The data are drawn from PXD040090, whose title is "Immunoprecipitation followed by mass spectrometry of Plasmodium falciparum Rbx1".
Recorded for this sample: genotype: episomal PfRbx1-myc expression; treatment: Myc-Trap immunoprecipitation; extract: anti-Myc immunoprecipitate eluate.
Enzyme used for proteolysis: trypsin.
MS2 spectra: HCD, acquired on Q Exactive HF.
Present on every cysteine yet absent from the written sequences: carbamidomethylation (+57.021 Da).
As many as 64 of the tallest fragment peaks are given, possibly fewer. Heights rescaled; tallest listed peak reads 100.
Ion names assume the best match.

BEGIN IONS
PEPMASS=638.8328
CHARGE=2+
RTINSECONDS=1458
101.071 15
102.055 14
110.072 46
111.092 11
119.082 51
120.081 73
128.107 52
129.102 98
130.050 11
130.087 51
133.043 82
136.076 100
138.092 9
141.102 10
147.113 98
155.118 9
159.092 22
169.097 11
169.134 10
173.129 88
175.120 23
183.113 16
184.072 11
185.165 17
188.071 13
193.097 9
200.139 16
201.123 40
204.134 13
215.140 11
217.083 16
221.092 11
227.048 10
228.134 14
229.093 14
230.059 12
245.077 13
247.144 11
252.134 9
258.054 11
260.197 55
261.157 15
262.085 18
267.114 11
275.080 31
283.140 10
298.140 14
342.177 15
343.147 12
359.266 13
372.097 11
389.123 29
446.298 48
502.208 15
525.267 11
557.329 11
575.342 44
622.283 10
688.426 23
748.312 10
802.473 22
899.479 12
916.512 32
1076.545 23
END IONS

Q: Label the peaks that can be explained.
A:
147.113 y(1)
260.197 y(2)
359.266 y(3)
446.298 y(4)
575.342 y(5)
688.426 y(6)
802.473 y(7)
916.512 y(8)
1076.545 y(9)
201.123 b(2)
129.102 y(1)-H2O
130.087 y(1)-NH3
557.329 y(5)-H2O
899.479 y(8)-NH3
183.113 b(2)-H2O
343.147 b(3)-H2O
173.129 a(2)
342.177 internal-NNI
389.123 internal-CNN
502.208 internal-CNNI
102.055 Imm-E
133.043 Imm-C(cam)

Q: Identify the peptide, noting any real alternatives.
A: VTCNNIESVIK [0.99]

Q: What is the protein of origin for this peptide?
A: Cation transporting ATPase, putative (PF3D7_0727800, Q8IBH9), residues 328 to 338.

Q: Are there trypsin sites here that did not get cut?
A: There are none.